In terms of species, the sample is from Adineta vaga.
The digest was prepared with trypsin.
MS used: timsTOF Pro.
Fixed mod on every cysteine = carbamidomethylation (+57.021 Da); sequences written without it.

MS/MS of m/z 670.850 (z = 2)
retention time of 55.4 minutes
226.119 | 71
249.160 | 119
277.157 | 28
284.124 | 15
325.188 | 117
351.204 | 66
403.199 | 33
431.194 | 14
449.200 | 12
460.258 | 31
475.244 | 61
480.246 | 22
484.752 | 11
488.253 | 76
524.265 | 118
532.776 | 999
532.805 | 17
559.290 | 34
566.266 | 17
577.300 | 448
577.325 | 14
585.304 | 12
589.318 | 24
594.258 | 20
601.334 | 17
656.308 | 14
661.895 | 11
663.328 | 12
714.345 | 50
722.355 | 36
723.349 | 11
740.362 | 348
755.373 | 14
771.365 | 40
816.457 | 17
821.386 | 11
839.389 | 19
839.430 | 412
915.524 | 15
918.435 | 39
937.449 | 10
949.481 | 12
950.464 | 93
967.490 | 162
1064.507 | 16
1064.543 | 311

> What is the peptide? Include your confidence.
- YLPQVYPEGFK, 99%

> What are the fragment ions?
226.119 → PQ internal
249.160 → a2
277.157 → b2
284.124 → PEG internal
325.188 → PQV internal
351.204 → y3
431.194 → PEGF internal
475.244 → y8-H2O²⁺
480.246 → y4
488.253 → PQVY internal
524.265 → y9-NH3²⁺
532.776 → y9²⁺
559.290 → y5-H2O
577.300 → y5
585.304 → PQVYP internal
589.318 → y10²⁺
601.334 → b5
714.345 → PQVYPE internal
722.355 → y6-H2O
740.362 → y6
839.430 → y7
949.481 → y8-H2O
950.464 → y8-NH3
967.490 → y8
1064.543 → y9

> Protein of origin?
Propionyl-CoA carboxylase alpha chain, mitochondrial (XAT740_LOCUS4384, A0A813UHG5, Adineta ricciae), residues 867 to 877 (other genes whose proteins hold it: 5).